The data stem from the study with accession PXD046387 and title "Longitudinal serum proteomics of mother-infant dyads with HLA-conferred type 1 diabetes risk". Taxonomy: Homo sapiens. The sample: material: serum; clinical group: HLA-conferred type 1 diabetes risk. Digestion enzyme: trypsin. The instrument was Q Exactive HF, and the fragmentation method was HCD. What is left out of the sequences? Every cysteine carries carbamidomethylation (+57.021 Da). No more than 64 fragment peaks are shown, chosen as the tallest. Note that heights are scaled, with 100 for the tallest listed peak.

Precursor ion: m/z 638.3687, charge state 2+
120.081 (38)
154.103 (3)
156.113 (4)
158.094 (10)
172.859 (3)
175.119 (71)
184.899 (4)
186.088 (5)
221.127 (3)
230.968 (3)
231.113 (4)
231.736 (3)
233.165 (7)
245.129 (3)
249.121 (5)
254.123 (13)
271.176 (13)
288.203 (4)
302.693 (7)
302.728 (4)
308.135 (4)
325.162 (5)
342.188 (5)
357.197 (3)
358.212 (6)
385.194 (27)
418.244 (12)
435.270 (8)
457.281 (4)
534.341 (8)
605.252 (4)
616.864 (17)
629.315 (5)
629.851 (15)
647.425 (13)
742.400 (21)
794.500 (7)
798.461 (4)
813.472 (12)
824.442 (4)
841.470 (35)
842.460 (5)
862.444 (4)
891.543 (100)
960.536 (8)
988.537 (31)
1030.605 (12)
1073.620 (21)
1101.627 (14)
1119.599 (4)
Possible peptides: {"RNSRLDVFLR": "85%", "RNSRDLVFLR": "5%"}
Mods: none | Explained intensity: 54% | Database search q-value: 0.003 | Organism: Homo sapiens
Peak identities (first sequence): 120.081 imm. F, 158.094 y1-NH3, 175.119 y1, 254.123 b2-NH3, 271.176 y2-NH3, 288.203 y2, 418.244 y3-NH3, 435.270 y3, 534.341 y4, 629.851 parent-NH3 2+, 742.400 b6, 813.472 a7, 824.442 b7-NH3, 841.470 b7, 960.536 a8, 988.537 b8, 1073.620 a9, 1101.627 b9